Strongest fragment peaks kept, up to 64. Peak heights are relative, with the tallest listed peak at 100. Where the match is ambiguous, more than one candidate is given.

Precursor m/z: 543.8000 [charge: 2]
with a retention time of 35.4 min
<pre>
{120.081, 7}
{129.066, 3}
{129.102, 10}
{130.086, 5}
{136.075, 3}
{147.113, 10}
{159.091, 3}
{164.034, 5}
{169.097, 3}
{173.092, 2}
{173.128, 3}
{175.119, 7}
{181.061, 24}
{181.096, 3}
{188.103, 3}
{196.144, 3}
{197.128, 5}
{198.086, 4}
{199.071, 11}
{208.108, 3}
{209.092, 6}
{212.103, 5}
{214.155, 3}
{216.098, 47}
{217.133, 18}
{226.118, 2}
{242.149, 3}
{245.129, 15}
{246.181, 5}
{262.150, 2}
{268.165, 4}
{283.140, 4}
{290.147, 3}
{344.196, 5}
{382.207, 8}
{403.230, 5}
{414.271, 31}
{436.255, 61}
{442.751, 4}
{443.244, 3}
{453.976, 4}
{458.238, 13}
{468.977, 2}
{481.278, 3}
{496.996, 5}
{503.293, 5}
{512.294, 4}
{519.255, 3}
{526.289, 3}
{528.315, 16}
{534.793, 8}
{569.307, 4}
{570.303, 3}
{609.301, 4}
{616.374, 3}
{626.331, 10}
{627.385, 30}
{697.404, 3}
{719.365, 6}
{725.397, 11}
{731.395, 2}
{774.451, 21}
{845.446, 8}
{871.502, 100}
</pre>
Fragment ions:
ion	m/z
y1	147.113
y2	246.181
y4	414.271
y5	528.315
y6	627.385
y7	774.451
y8	871.502
y8^2	436.255
b2	216.098
y1-H2O	129.102
y1-NH3	130.086
b2-H2O	198.086
b2-NH3	199.071
a2	188.103
precursor-H2O^2	534.793
int. PA	169.097
int. NP	212.103
int. PF-CO	217.133
int. QP	226.118
int. PF	245.129
int. PAV	268.165
int. NPA	283.140
int. PFV	344.196
int. VNPA	382.207
int. PFVN	458.238
int. PFVNPA	626.331
imm(F)	120.081
Interpretation: SQPFVNPAVK (0.99)
Formula: C50H79N13O14 | Calculated mass: 1085.5869 Da | Precursor error: -1.4 ppm | Explained intensity: 73% | Backbone bonds with an ion: 7 of 9 | Stretches of unproven order: S1-Q2, P7-A8

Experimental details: Sample source (organism): Homo sapiens. The fragmentation method was HCD.